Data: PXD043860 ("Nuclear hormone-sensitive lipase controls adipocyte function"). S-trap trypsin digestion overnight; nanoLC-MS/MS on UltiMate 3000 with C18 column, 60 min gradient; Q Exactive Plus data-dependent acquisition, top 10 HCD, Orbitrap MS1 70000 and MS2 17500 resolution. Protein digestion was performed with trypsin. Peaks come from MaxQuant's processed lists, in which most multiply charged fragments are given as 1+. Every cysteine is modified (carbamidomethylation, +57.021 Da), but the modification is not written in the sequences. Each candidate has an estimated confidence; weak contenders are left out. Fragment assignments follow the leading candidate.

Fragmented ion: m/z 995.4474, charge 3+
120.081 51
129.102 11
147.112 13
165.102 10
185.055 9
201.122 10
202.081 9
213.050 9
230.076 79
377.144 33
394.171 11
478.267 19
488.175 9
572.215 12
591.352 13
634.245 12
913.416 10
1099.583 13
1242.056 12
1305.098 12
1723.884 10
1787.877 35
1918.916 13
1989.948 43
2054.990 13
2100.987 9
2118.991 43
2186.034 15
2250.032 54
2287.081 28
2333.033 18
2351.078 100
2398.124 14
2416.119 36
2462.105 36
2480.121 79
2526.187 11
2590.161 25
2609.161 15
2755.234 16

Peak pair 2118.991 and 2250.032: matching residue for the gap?
Peak-to-peak difference 131.041; matches methionine (M), residue mass 131.040.

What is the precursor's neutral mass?
Neutral mass: 2983.320 Da; formula: (m/z − 1.00728) × 3.

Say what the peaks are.
m/z 147.11: y(1) +K
m/z 478.27: y(4) +SML
m/z 591.35: y(5) +L
m/z 1099.58: y(9)
m/z 1787.88: y(15)
m/z 1918.92: y(16) +M
m/z 1989.95: y(17) +A
m/z 2118.99: y(18) +E
m/z 2250.03: y(19) +M
m/z 2351.08: y(20) +T
m/z 2480.12: y(21) +E
m/z 2755.23: y(23) +FQ
m/z 230.08: b(2) +DN
m/z 377.14: b(3) +F
m/z 634.25: b(5) +QE
m/z 129.10: y(1)-H2O
m/z 1723.88: y(15)-CH4SO
m/z 2054.99: y(18)-CH4SO
m/z 2100.99: y(18)-H2O
m/z 2186.03: y(19)-CH4SO
m/z 2287.08: y(20)-CH4SO
m/z 2416.12: y(21)-CH4SO
m/z 2462.11: y(21)-H2O
m/z 2590.16: y(22)-H2O
m/z 213.05: b(2)-NH3
m/z 488.18: b(4)-NH3
m/z 202.08: a(2)
m/z 201.12: int. LS
m/z 120.08: imm. F

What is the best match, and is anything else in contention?
DNFQETMEAMHIM[+15.9949]GFSHEEILSMLK, highly likely, 85%; else DNFQETMEAM[+15.9949]HIMGFSHEEILSMLK, less likely, 10%
These differ only in where the modification sits.